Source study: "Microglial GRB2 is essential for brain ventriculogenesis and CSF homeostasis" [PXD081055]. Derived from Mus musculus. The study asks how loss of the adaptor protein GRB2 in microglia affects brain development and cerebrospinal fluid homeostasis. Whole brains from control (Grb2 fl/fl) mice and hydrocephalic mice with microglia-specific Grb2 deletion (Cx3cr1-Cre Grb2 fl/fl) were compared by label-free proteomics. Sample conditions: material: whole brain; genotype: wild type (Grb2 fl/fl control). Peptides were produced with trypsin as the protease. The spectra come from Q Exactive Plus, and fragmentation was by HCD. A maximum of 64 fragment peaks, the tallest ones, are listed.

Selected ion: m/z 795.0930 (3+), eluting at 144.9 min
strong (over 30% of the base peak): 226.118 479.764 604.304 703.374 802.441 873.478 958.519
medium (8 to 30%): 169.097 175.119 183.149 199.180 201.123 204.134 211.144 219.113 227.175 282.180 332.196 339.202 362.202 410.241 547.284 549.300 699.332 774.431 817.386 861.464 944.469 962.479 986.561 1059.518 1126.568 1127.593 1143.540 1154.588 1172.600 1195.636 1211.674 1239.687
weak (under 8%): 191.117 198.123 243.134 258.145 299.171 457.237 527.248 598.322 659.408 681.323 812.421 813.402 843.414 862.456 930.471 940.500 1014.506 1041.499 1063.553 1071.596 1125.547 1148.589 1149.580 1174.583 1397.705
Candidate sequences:
1. SALGQSC(cam)LLELPQIAVVGGQSAGK, 98%
Calculated mass: 2382.2577 Da
Mass error: -0.2 ppm
Explained intensity: 42%
Bond coverage: 13 of 23
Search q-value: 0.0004
Order not fixed by the main ion series: S1-Q5, S6-L8, P12-Q13, G19-Q20, S21-A22, G23-K24
Peak labels:
604.304	y7
703.374	y8
873.478	y10
802.441	y9
1172.600	b11
339.202	internal-LPQ
986.561	y11
1211.674	y13
547.284	y6
1059.518	b10
410.241	internal-PQIA
817.386	b8
1154.588	b11-H2O
204.134	y2
549.300	y12-NH3++
362.202	y4
1397.705	b13
1041.499	b10-H2O
258.145	y3-NH3
299.171	internal-LGQ
527.248	b6-NH3
930.471	b9
457.237	b5